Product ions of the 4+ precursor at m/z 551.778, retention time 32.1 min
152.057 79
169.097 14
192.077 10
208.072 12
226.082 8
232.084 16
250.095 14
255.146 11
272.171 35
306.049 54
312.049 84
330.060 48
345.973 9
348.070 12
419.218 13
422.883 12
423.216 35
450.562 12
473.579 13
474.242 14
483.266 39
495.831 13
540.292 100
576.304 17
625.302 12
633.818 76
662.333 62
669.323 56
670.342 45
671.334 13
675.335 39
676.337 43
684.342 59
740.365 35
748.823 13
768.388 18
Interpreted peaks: 169.097 internal PA | 255.146 y2-NH3 | 272.171 y2 | 419.218 y8++ | 422.883 b12+++ | 483.266 y4 | 540.292 y5 | 576.304 b11++ | 625.302 b12-NH3++ | 633.818 b12++ | 669.323 y6 | 675.335 b13-H2O++ | 684.342 b13++ | 740.365 y7 | 768.388 b15++
Candidate: NRGVKPNRGGDDTPAEGPNPR
Confidence: good, 90%
Runners-up: n/a
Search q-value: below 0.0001; Measured neutral mass: 2203.083 Da; Residues whose order the peaks leave open: N1-D11, P18-N19, P20-R21

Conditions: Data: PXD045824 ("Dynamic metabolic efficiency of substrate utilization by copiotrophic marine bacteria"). The study covers Alteromonas macleodii and Ruegeria pomeroyi DSS-3. Recorded for this sample: strain: DSS-3; material: cells; medium: glucose + acetate. Peptides were produced with trypsin as the protease. Measured on Orbitrap Fusion.